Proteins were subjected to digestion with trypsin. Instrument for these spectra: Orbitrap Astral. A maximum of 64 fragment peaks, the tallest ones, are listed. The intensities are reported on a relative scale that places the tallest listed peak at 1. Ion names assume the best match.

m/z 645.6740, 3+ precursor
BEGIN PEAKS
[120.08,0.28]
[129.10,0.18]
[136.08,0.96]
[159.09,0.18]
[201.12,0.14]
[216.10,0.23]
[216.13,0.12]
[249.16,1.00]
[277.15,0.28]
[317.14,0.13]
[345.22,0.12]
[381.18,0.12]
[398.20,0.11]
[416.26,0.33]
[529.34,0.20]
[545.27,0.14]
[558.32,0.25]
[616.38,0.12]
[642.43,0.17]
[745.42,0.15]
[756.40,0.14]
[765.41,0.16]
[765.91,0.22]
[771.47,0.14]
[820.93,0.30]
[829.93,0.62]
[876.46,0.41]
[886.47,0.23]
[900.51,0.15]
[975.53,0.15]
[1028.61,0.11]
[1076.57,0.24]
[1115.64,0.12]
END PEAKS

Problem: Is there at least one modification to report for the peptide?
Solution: No, none.

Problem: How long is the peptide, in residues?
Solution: 17 amino acid residues.

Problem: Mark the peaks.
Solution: 345.22 y3; 416.26 y4; 529.34 y5; 642.43 y6; 771.47 y7; 900.51 y8; 1028.61 y9; 1115.64 y10; 558.32 y10++; 765.41 y14++; 829.93 y15++; 886.47 y16++; 277.15 b2; 756.40 y14-H2O++; 820.93 y15-H2O++; 249.16 a2; 201.12 int(LS); 216.13 int(SK); 136.08 imm Y; 765.91 y14++ isotope

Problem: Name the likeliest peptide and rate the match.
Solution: YLEEGDLSKEEIIAGLR
How sure: 99%
Alternative assignments: none close

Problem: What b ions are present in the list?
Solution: b2.

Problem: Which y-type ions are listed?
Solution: y3, y4, y5, y6, y7, y8, y9, y10, y14, y15 and y16.